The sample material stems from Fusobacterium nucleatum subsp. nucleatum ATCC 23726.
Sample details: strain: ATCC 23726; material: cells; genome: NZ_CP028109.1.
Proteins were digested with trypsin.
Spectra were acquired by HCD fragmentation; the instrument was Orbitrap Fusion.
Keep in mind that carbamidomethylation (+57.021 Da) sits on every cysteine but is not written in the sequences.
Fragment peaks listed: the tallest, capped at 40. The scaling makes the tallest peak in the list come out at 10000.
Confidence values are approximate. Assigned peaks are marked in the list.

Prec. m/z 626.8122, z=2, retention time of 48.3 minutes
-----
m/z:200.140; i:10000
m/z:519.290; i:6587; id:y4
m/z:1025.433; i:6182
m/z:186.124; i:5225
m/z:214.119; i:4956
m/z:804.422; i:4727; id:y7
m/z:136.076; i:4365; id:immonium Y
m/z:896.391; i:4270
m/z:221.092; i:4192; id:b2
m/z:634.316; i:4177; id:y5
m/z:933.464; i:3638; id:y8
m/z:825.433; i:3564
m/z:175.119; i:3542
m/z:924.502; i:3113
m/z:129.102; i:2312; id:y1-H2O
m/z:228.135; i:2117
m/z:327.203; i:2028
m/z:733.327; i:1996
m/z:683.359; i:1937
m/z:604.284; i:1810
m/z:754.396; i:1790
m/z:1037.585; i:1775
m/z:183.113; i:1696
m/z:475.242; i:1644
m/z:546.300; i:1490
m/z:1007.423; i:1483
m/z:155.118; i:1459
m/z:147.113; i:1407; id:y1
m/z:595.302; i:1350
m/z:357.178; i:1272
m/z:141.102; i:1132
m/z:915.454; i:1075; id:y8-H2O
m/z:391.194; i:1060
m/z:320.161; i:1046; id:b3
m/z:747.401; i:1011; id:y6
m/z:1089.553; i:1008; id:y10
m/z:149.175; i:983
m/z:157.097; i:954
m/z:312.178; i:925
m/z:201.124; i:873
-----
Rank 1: YGVEGLDSREK [firm, 99%]
Chemical formula: C53H85N15O20; Matched intensity: 33%; Cleavages seen: 8 of 10; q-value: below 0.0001; Protein: Autotransporter-associated N-terminal domain-containing protein (PSR69_07295, A0AAX3M9Z0); Position in protein: 1895-1905; Organism: Fusobacterium nucleatum; Observed mass: 1251.610 Da; Stretches of unproven order: S8-E10
Another precursor seems to contribute: NIEYEEYHR/2 at m/z 626.78, with 175.119 y1, 228.135 b2, 312.178 y2, 357.178 b3, 475.242 y3, 604.284 y4, 733.327 y5, 896.391 y6, 1025.433 y7